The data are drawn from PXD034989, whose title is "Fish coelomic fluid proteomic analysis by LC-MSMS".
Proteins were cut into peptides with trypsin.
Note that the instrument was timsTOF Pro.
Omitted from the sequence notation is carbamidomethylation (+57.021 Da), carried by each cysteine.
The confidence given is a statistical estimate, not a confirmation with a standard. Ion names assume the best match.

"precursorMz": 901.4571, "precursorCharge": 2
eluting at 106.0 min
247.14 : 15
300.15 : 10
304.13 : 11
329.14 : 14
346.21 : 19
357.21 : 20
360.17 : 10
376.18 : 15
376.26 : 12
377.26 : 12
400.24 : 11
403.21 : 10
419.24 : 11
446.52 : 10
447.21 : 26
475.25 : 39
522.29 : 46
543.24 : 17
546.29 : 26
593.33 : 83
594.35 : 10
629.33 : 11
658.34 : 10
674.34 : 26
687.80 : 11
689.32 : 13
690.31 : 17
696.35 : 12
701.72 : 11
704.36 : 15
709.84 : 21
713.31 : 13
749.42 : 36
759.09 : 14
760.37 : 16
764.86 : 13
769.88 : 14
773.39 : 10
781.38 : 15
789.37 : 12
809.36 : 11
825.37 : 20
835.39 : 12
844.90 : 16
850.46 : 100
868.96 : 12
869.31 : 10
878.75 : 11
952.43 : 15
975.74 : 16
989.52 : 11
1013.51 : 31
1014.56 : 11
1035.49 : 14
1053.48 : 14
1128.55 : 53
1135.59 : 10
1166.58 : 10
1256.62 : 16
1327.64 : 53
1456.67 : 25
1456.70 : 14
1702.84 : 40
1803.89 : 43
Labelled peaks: 522.29 (y4) | 593.33 (y5 +A) | 749.42 (y7 +GV) | 850.46 (y8 +T) | 1013.51 (y9 +Y) | 1128.55 (y10 +D) | 1256.62 (y11 +Q) | 1327.64 (y12 +A) | 1456.70 (y13 +E) | 1702.84 (y15 +FV) | 247.14 (b2 +VF) | 346.21 (b3 +V) | 475.25 (b4 +E) | 546.29 (b5 +A) | 674.34 (b6 +Q) | 789.37 (b7 +D) | 952.43 (b8 +Y) | 1053.48 (b9 +T) | 357.21 (y3-H2O) | 769.88 (y14-NH3++) | 1035.49 (b9-H2O)
Call: VFVEAQDYTGVAFEVK
Est. probability: 99%
Formula: C84H124N18O26
Calculated mass: 1800.8934 Da
Mass error: +3.5 ppm
Intensity explained: 53%
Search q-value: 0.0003